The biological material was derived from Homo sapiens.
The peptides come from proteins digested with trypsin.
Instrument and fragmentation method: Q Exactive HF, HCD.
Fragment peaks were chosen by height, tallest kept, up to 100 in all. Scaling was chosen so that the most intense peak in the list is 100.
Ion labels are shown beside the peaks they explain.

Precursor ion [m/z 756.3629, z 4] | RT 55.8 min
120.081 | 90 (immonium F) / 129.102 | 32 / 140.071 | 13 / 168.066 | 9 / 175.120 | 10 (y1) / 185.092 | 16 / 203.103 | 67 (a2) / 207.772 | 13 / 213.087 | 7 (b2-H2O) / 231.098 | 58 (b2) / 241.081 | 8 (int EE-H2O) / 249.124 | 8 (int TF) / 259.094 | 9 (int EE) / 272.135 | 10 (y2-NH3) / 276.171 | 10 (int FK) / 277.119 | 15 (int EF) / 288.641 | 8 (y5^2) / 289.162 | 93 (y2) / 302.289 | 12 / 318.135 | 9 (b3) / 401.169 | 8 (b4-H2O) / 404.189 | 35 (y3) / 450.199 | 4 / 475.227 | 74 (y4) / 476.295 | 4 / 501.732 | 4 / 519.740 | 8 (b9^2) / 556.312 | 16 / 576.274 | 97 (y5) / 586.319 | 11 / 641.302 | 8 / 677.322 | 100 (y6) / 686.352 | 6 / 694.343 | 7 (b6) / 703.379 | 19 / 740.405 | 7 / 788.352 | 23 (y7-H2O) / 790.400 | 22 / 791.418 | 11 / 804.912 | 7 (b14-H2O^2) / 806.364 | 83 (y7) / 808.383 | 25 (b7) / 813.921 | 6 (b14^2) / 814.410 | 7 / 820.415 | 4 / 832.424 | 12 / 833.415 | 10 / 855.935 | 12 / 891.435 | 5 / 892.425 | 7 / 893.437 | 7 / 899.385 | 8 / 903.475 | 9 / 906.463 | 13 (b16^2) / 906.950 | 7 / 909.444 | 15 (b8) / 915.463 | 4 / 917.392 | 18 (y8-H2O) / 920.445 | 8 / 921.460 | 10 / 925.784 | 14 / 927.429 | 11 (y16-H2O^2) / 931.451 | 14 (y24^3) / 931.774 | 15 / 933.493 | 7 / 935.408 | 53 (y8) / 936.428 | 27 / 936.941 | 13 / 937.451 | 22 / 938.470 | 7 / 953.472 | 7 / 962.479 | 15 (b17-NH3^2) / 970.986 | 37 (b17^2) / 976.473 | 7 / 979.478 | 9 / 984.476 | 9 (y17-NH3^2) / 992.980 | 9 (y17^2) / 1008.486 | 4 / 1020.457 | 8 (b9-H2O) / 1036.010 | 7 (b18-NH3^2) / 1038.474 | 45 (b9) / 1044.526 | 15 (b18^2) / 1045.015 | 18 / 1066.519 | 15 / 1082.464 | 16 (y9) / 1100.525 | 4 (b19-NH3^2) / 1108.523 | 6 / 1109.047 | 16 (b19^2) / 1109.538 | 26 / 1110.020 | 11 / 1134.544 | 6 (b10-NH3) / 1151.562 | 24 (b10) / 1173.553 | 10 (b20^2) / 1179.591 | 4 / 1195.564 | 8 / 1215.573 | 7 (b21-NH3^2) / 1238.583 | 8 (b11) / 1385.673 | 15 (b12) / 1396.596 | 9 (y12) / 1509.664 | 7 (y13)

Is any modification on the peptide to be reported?
Modifications to report: none.

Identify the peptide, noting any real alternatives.
TESTFKNTEISFKLGQEFEETTADNR (near certain)

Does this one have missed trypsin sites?
Yes: after K6 and K13 (2 in all).